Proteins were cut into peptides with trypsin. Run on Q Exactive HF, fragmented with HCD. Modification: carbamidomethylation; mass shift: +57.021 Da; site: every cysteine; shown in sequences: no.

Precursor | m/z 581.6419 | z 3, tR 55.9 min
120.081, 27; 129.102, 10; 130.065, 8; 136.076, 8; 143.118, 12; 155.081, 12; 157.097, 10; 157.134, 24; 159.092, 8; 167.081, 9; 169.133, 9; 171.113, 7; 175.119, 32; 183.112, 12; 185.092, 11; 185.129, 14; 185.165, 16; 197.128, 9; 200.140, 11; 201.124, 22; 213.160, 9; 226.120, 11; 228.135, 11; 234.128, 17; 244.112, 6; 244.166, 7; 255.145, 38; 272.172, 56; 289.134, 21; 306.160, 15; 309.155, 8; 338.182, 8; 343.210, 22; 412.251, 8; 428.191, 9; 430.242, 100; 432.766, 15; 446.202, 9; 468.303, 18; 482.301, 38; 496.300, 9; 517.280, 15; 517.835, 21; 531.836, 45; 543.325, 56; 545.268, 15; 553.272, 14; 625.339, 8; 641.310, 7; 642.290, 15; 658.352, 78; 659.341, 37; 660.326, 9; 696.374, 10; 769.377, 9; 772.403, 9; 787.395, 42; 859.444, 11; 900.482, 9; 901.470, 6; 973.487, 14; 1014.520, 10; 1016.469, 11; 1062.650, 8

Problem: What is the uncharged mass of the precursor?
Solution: Computed: 1741.904 Da. Method: (m/z − 1.00728) × 3.

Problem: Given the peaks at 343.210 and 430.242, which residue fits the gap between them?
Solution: A difference of 87.032 is observed; it matches serine (S), residue mass 87.032.

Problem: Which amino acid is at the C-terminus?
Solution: R, that is, arginine.

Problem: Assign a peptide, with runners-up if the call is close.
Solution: LAPSFGGVNLEDISAPR
Conf.: 99%

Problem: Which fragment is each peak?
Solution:
120.081  F immonium
129.102  internal-GV-CO
157.097  internal-GV
157.134  a2
167.081  internal-PS-H2O
175.119  y1
183.112  internal-IS-H2O
185.092  internal-PS
185.129  b2
200.140  internal-NL-CO
201.124  internal-IS
228.135  internal-NL
255.145  y2-NH3
272.172  y2
343.210  y3
430.242  y4
446.202  internal-PSFGG
543.325  y5
658.352  y6
769.377  y7-H2O
787.395  y7
900.482  y8
1014.520  y9
Probably co-isolated: WFPGATLNYAEHALR/3 at m/z 582.63, with y4 496.300, y5 625.339, y7 859.444, y8 973.487